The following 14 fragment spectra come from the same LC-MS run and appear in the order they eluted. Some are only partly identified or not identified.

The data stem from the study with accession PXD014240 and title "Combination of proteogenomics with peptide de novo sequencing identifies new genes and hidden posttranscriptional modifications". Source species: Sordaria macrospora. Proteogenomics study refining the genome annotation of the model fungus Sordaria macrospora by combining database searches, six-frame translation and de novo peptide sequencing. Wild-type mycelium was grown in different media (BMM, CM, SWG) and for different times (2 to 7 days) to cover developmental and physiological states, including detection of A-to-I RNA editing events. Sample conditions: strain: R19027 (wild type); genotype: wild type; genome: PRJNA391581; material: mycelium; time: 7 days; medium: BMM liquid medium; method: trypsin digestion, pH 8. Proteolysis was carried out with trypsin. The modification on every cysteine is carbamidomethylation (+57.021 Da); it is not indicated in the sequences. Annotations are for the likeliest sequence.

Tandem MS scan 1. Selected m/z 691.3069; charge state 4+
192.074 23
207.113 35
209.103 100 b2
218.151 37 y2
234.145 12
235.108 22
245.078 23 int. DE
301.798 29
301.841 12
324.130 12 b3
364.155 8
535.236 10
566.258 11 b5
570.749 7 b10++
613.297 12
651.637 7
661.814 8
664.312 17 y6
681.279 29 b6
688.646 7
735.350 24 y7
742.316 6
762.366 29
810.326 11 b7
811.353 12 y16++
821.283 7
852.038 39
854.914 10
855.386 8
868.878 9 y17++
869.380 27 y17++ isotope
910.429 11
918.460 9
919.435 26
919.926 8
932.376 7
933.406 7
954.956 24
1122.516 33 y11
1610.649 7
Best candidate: AHDELDESKDANDAQSGDKASTEEAK as its M+1 isotope
Confidence: 90%
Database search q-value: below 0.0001

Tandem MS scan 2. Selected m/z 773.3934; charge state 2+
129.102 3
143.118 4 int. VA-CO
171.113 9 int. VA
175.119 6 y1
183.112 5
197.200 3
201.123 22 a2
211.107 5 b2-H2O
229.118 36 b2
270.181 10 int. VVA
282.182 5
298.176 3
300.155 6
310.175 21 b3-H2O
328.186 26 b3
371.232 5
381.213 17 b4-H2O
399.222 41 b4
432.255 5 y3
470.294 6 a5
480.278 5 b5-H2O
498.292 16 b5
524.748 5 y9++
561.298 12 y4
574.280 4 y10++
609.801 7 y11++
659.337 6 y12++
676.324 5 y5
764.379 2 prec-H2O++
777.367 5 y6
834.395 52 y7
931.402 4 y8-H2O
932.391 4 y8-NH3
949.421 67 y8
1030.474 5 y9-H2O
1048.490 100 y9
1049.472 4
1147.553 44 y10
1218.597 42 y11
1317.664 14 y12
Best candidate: EVVAVVN(deam)GTDEKER
Confidence: 99%
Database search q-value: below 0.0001

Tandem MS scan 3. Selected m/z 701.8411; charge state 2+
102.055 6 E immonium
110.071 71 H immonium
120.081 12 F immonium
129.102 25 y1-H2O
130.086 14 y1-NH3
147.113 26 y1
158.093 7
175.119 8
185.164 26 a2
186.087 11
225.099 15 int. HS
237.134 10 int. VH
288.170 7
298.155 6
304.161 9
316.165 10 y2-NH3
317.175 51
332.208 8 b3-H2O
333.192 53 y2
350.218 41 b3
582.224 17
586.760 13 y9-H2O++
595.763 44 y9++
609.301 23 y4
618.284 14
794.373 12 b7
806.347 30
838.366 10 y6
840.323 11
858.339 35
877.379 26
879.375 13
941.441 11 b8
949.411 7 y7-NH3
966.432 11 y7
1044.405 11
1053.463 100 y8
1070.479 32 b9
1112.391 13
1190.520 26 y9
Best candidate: IVHSQNDFEWK
Confidence: 99%
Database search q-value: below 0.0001

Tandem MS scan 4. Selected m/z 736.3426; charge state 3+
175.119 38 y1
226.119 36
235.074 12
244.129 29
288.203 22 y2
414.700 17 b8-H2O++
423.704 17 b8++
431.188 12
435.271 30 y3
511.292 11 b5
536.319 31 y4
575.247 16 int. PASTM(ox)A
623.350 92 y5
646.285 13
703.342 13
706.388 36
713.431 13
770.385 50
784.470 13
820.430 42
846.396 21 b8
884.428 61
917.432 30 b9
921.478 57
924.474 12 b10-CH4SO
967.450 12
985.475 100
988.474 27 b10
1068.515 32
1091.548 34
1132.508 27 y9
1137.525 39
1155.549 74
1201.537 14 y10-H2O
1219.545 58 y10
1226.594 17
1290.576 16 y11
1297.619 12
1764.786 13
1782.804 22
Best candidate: VDKPASTM(ox)AASMTNM(diox)STFLR
Confidence: 65%
Also possible: VDKPASTM(ox)AASM(diox)TNMSTFLR [20%]; something else [15%]
The peaks do not settle the modification site.

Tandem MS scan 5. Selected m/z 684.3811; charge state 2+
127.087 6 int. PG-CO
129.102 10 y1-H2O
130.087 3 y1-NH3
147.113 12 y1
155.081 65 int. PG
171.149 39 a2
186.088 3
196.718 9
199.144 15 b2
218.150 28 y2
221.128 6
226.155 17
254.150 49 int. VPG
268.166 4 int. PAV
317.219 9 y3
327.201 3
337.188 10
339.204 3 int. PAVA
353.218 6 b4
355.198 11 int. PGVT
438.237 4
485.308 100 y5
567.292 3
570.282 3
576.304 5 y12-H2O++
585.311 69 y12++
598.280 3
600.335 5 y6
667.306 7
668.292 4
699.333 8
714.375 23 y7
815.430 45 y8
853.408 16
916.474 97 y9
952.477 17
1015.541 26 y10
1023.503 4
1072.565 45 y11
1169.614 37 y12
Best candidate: VVPGVTTNDPAVAK
Confidence: 99%
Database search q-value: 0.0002

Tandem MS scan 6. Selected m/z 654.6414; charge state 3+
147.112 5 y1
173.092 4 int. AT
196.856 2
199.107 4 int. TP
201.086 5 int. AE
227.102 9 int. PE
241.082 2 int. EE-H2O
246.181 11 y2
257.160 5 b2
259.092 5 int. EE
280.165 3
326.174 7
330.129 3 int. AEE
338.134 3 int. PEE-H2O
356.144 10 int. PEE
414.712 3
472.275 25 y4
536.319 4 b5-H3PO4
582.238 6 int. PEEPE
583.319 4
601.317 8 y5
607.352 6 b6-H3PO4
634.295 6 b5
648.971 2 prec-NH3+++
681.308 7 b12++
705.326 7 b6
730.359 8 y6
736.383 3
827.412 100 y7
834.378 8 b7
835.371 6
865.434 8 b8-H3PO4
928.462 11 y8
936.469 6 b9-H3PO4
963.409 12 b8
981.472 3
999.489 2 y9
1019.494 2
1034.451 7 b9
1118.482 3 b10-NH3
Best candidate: KQS(ph)PLAEEATPEEPEVK
Confidence: 95%
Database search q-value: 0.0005

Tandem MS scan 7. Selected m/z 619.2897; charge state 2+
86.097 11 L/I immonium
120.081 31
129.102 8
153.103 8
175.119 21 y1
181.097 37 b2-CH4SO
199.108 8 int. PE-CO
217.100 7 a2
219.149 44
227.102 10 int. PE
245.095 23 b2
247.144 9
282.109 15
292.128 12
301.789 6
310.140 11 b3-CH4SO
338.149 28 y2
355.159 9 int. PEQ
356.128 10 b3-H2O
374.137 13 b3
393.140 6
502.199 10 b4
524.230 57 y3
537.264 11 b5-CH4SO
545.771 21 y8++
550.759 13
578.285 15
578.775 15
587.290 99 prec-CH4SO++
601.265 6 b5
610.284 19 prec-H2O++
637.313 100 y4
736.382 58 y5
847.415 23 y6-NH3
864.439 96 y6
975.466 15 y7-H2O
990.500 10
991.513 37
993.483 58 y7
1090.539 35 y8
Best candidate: M(ox)PEQVLWM(diox)R
Confidence: 85%
Also possible: something else [15%]
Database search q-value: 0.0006

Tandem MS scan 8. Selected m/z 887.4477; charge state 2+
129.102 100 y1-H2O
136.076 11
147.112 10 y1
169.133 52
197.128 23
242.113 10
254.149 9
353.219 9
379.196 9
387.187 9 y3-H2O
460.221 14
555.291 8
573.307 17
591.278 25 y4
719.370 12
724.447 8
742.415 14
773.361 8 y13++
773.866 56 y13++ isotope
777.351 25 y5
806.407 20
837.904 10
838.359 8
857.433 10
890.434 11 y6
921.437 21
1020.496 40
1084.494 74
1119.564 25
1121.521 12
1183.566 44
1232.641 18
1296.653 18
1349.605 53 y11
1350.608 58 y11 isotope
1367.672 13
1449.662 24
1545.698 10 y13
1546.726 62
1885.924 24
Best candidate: VKPVGGDTEIWWEEK as its M+1 isotope
Confidence: 90%
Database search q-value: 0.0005
Further peaks fit a co-eluting peptide: TTGFALVYDSPEAM(ox)KK/2 at m/z 887.44, with 719.37 is y6 | 806.41 is y7 | 1084.49 is y9 | 1183.57 is y10 | 1367.67 is y12

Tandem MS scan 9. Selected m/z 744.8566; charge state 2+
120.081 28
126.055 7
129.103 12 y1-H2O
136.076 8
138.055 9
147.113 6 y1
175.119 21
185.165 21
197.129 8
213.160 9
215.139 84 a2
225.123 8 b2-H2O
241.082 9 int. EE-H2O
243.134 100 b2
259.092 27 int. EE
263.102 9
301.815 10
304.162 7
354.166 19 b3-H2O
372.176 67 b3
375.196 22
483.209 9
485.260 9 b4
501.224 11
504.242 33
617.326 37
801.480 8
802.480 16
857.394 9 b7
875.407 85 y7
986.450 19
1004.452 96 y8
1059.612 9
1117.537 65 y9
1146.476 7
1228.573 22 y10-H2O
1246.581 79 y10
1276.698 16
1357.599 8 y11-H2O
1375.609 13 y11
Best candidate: IEELENEEQDLK
Confidence: 75%
Also possible: something else [25%]

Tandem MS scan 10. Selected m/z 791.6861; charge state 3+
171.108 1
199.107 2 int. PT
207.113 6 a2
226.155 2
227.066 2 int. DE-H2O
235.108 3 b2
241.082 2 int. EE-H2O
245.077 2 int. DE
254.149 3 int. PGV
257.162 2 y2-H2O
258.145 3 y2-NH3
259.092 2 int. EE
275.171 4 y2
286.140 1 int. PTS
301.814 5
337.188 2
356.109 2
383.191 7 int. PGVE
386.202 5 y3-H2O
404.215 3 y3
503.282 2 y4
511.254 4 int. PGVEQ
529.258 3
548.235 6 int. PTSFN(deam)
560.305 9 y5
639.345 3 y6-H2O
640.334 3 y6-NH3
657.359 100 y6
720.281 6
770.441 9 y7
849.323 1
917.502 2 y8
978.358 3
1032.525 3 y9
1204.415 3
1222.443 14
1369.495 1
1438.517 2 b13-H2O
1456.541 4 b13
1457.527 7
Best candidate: AYPTSFN(deam)GDEEEDFIPGVEQK
Confidence: 75%
Also possible: something else [25%]

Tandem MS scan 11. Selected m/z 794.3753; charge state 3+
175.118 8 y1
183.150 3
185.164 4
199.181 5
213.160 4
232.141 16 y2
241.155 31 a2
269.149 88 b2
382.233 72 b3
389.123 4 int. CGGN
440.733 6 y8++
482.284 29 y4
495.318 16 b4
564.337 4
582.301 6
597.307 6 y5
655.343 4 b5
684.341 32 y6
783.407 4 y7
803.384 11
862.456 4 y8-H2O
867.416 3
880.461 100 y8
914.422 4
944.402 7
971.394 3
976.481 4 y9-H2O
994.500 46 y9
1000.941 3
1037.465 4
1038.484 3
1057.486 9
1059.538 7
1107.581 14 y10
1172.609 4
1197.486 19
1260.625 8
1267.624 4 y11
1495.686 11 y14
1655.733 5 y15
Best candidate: (+26)-IELLCACGGNCLNPVSDHIGR
Confidence: 90%
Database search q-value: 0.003

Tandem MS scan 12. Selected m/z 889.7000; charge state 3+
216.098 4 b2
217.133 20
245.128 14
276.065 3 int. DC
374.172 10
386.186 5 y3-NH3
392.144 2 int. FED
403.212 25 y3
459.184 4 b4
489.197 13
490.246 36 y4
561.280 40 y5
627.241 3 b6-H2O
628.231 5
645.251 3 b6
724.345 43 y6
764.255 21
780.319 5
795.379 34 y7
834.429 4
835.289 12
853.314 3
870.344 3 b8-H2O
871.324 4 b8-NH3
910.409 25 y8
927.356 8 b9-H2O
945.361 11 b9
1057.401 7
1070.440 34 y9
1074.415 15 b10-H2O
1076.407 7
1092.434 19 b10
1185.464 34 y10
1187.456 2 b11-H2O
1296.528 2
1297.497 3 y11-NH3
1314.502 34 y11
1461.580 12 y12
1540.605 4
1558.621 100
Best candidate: TNQDGEGWGFP(ox)FEDCDAYASPMR as its M+1 isotope
Confidence: 60%
Also possible: something else [40%]

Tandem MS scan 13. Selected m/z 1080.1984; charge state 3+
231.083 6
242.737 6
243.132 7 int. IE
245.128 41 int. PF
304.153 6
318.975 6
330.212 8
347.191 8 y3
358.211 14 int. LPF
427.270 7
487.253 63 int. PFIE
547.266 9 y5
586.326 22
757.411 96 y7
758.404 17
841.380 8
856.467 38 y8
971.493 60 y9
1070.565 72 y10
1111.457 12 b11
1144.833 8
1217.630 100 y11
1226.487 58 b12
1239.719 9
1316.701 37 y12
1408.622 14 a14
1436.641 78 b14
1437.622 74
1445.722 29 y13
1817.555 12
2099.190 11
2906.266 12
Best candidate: DLHAN(deam)STQAGDDPLPFIEVFVDVPLAEAEK
Confidence: 60%
Also possible: DLHANSTQ(deam)AGDDPLPFIEVFVDVPLAEAEK [20%]; something else [20%]
The peaks do not settle the modification site.

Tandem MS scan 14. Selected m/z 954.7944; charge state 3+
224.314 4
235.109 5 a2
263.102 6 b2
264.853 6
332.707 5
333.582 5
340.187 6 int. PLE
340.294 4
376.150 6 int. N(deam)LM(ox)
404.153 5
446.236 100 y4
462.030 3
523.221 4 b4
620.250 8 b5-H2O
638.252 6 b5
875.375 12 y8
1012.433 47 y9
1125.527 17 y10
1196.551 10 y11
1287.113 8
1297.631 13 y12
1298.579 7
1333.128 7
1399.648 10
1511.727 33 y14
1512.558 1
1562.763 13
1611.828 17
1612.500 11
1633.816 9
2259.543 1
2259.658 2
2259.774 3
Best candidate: FN(deam)LM(ox)DFAGPLEVLTTALHEANDPSSR
Confidence: 90%
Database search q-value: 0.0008